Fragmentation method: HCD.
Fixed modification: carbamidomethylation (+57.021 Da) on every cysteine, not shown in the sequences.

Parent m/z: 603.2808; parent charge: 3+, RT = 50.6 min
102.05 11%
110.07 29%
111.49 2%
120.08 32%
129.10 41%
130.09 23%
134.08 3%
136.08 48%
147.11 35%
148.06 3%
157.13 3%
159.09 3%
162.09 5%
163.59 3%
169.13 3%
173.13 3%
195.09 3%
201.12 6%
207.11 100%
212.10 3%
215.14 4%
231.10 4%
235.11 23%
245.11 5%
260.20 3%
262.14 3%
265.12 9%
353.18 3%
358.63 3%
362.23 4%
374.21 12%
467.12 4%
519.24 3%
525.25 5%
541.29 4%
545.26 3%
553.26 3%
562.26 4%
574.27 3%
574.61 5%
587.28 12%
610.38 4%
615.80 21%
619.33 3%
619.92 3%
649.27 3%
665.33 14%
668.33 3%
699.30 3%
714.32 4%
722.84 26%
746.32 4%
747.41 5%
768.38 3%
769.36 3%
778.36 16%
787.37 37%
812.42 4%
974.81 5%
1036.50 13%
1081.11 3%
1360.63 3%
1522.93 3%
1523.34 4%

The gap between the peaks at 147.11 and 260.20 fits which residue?
Delta = 113.09; match: leucine or isoleucine (L/I) (residue mass 113.08).

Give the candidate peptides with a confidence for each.
#1 SFEDVGHSSDAREMLK (very strong, 99%)

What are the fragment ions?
{"y1": 147.11, "y2": 260.20, "y6": 747.41, "y6++": 374.21, "y9": 1036.50, "y10++": 587.28, "y11++": 615.80, "y12++": 665.33, "y13++": 722.84, "y14++": 787.37, "y14+++": 525.25, "y15+++": 574.27, "b2": 235.11, "y1-H2O": 129.10, "y1-NH3": 130.09, "y14-H2O++": 778.36, "a2": 207.11, "int. GH": 195.09, "E immonium": 102.05, "H immonium": 110.07, "F immonium": 120.08, "y15+++ 13C": 574.61}